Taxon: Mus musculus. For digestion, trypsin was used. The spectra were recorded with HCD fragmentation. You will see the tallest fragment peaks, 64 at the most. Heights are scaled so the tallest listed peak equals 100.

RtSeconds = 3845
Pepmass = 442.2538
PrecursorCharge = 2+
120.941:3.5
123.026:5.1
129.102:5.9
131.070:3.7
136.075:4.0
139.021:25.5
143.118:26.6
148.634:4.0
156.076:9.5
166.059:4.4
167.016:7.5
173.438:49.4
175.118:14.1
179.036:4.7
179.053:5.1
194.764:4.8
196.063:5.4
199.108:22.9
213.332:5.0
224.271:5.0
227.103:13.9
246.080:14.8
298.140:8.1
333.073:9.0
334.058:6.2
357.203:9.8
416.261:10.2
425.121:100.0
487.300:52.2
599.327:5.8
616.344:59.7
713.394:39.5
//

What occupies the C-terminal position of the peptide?
That is arginine (R).

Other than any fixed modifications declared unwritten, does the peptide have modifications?
Negative.

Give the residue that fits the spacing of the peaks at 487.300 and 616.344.
The gap is 129.044, which matches glutamate (E), residue mass 129.043.

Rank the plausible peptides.
- GLPEALQR: secure, 99%

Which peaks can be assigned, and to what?
y_1 175.118; y_3 416.261; y_4 487.300; y_5 616.344; y_6 713.394; y_6++ 357.203; a_2 143.118; int(PEA) 298.140

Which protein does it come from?
E3 ubiquitin-protein ligase HERC2 (Herc2, Q4U2R1), residues 3821 to 3828 (other genes whose proteins hold it: 1).